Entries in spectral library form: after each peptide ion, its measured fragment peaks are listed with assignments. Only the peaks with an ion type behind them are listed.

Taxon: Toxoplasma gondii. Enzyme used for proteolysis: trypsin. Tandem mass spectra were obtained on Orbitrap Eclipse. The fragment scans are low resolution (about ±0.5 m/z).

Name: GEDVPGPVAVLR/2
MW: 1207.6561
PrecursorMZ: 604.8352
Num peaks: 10
86.11 147 immonium L/I
175.18 63 y1
187.11 236 b2
302.12 504 b3
327.86 113 y6++
373.23 114 a4
404.83 212 y8++
711.54 116 y7
808.59 999 y8
809.59 409 y8 isotope
Conf.: 99%

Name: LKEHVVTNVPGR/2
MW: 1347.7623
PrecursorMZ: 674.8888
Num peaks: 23
110.02 289 immonium H
175.12 293 y1
242.18 170 b2
312.22 178 y3-NH3
329.15 302 y3
371.23 185 b3
480.31 166 a4
489.89 517 y9++
508.34 139 b4
542.38 129 y5
554.31 135 y10++
607.30 172 b5
618.30 181 y11++
643.47 465 y6
644.41 133 y6 isotope
742.59 999 y7
743.56 238 y7 isotope
841.57 437 y8
842.54 219 y8 isotope
978.57 227 y9
979.52 127 y9 isotope
1107.73 207 y10
1108.80 152 y10 isotope
Conf.: 99%

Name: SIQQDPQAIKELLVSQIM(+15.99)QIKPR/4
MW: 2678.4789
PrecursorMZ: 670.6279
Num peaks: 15
173.16 999 a2
201.14 218 b2
272.18 214 y2
400.28 126 y3
451.54 113 y7++
608.39 140 y10++
665.11 142 y11++
703.65 632 y18+++
742.13 280 y19+++
784.79 224 y20+++
788.53 145 y6
827.49 104 y21+++
1054.90 280 y18++
1116.76 148 y9
1117.73 116 y9 isotope
Conf.: 99%

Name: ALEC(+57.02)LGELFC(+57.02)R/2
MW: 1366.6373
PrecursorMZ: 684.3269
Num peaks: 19
120.12 128 immonium F
157.20 356 a2
175.12 71 y1
185.18 291 b2
314.14 102 b3
456.33 64 b4-H2O
474.18 109 b4
482.24 157 y3
559.35 70 a5
595.47 257 y4
724.40 96 y5
781.43 999 y6
782.48 541 y6 isotope
894.54 350 y7
895.51 133 y7 isotope
1054.54 282 y8
1055.59 209 y8 isotope
1183.60 282 y9
1184.56 197 y9 isotope
Conf.: 99%

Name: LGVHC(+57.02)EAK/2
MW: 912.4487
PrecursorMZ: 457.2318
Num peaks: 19
110.02 546 immonium H
129.11 999 y1-H2O
143.15 564 a2
147.09 688 y1
171.07 617 b2
218.13 385 y2
322.81 878 y5++
372.36 419 y6++
400.78 826 y7++
407.36 645 b4
448.06 560 parent-H2O++
507.29 439 y4
644.39 664 y5
645.38 241 y5 isotope
696.48 249 b6
743.48 495 y6
744.51 239 y6 isotope
800.54 532 y7
801.44 203 y7 isotope
Conf.: 99%

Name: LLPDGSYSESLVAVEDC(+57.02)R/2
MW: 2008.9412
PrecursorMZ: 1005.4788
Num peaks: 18
199.18 230 a2
335.20 739 y2
450.21 261 y3
579.26 597 y4
678.32 231 y5
749.37 774 y6
750.29 250 y6 isotope
848.45 439 y7
849.51 263 y7 isotope
892.66 999 y16++
961.61 445 y8
1048.61 691 y9
1177.59 309 y10
1264.76 951 y11
1265.70 300 y11 isotope
1427.82 342 y12
1571.85 230 y14
1783.94 257 y16
Conf.: 99%